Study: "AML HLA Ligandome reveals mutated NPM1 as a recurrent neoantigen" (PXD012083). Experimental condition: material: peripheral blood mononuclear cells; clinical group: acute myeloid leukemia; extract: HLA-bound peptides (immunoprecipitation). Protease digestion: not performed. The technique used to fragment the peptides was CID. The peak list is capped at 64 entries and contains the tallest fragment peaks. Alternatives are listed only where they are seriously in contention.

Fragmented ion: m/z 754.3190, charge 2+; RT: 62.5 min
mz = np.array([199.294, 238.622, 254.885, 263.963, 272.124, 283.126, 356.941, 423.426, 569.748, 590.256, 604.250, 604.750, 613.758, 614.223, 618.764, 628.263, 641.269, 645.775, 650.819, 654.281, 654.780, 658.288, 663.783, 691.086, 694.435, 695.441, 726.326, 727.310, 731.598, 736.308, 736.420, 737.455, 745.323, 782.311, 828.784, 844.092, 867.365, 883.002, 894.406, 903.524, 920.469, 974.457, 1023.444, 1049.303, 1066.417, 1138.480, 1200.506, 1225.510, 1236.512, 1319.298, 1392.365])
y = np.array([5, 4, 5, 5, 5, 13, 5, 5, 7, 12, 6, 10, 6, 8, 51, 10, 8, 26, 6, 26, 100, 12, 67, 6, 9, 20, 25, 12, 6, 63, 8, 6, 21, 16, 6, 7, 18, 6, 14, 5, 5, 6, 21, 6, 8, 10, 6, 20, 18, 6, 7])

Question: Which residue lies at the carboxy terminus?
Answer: Tyrosine, i.e. Y.

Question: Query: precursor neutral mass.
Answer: 1506.623 Da = 2 × (m/z − 1.00728).

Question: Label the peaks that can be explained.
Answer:
mz,ion
283.126,y(2)
614.223,y(5)
782.311,y(7)
1236.512,y(11)
618.764,y(11)++
654.281,y(12)++
272.124,b(3)
726.326,b(7)
894.406,b(9)
1023.444,b(10)
1138.480,b(11)
569.748,b(11)++
1225.510,b(12)
663.783,b(13)++
604.250,b(12)-H2O++
654.780,b(13)-H2O++
745.323,precursor-H2O++

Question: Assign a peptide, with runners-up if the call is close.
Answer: {"AEAPGHYPAEDSTY": "99%"}

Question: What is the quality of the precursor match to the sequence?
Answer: Calc. m/z 754.3204, error -1.9 ppm.

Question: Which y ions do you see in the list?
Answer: y2, y5, y7, y11 and y12.

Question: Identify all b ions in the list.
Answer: b3, b7, b9, b10, b11, b12 and b13.